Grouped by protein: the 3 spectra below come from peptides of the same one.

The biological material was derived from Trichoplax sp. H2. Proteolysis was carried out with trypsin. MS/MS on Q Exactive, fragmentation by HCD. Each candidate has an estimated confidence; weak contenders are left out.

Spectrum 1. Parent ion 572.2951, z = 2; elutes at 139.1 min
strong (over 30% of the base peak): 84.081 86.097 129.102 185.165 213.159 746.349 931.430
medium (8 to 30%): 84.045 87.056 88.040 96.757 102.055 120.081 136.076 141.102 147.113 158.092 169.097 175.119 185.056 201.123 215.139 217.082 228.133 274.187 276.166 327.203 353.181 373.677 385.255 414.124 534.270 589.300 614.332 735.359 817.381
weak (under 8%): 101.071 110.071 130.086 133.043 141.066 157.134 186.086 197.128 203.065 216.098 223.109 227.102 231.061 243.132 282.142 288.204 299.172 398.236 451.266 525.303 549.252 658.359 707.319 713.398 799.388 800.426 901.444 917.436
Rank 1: VLNAPDMEVR
Est. probability: 0.99
What each peak is:
ion	m/z
y1	175.12
y2	274.19
y4	534.27
y6	746.35
y6++	373.68
y7	817.38
y8	931.43
b2	213.16
b3	327.20
b4	398.24
y1-NH3	158.09
a2	185.17
internal AP-CO	141.10
internal AP	169.10
internal NA	186.09
internal LN	228.13
internal LNA	299.17
imm(E-H2O)	84.05
imm(L/I)	86.10
imm(N)	87.06
imm(D)	88.04
imm(E)	102.06

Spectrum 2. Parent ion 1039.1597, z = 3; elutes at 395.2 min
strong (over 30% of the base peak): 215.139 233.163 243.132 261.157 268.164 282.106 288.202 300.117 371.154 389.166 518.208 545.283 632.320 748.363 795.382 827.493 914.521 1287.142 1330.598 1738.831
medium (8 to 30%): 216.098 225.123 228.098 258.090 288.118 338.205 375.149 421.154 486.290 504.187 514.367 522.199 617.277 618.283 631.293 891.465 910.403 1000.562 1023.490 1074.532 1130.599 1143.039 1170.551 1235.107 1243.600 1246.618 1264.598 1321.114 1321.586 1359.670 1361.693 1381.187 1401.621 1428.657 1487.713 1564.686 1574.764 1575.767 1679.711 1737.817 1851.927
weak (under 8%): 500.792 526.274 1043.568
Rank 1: (+42.01)-TSSAELPC(+57.02)YTLLYSQNDSESPSELILR
Est. probability: 0.99
What each peak is:
ion	m/z
y2	288.20
y4	514.37
y7	827.49
y8	914.52
y9	1043.57
y10	1130.60
y12	1359.67
y13	1487.71
y14	1574.76
y15	1737.82
b4	389.17
b5	518.21
b6	631.29
b3-H2O	300.12
b4-H2O	371.15
internal SAE	288.12
internal SSAE	375.15
internal PC(+57.02)Y	421.15
internal PC(+57.02)YT	522.20
internal PC(+57.02)YTLL	748.36
y14 isotope	1575.77

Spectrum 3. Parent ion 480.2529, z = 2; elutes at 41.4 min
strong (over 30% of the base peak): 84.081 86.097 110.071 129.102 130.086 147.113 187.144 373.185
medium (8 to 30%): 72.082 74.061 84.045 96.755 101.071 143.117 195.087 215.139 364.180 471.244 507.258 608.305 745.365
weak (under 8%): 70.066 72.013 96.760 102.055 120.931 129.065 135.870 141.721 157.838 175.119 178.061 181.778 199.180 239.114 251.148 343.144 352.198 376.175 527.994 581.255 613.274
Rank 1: TLHTC(+57.02)SIK
Est. probability: 0.99
What each peak is:
ion	m/z
y1	147.11
y4	507.26
y5	608.31
y6	745.37
y6++	373.19
b2	215.14
b3	352.20
b5	613.27
y1-H2O	129.10
y1-NH3	130.09
y6-H2O++	364.18
a1	74.06
a2	187.14
precursor-H2O++	471.24
internal HT	239.11
internal LH	251.15
imm(K-NH3)	84.08
imm(L/I)	86.10
imm(H)	110.07

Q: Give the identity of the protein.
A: Coatomer subunit beta (TRIADDRAFT_22765, B3RRM9, Trichoplax adhaerens).

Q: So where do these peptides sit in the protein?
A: TSSAELPCYTLLYSQNDSESPSELILR (2-28), VLNAPDMEVR (329-338), TLHTCSIK (398-405).

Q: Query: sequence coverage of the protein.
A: 5% coverage, from 45 of 960 residues.